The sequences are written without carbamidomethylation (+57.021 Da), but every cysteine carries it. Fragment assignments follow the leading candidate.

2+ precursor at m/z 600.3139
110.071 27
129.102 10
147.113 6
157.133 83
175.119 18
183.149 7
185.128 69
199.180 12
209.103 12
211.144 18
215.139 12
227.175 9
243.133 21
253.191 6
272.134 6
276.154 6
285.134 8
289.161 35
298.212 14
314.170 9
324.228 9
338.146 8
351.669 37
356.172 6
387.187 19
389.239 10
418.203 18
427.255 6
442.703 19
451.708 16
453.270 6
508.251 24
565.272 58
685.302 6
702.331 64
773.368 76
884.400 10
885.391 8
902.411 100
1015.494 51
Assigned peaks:
175.12 → y1
289.16 → y2
418.20 → y3
565.27 → y4
702.33 → y5
351.67 → y5++
773.37 → y6
387.19 → y6++
902.41 → y7
451.71 → y7++
1015.49 → y8
508.25 → y8++
185.13 → b2
298.21 → b3
427.26 → b4
272.13 → y2-NH3
685.30 → y5-NH3
884.40 → y7-H2O
885.39 → y7-NH3
442.70 → y7-H2O++
157.13 → a2
199.18 → LI-CO internal
209.10 → AH internal
215.14 → IE-CO internal
227.18 → LI internal
243.13 → IE internal
285.13 → HF internal
314.17 → IEA internal
338.15 → EAH internal
356.17 → AHF internal
110.07 → imm H
Proposed peptides:
  ALIEAHFENR	99%
Mods: none
Monoisotopic mass: 1198.6095 Da
Intensity explained: 92%
Bonds covered: 8 of 9
Stretches of unproven order: A1-L2

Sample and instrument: Material from Homo sapiens was analysed. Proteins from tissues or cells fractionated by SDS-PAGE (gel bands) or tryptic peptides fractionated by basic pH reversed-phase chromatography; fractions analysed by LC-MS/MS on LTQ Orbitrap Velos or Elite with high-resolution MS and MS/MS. The sample: clinical group: histologically normal; time: adult; material: heart; extract: basic reversed-phase peptide fractionation; method: basic reversed-phase fractionation, LTQ Orbitrap Velos; fraction: 03. Ion dissociation was performed by HCD.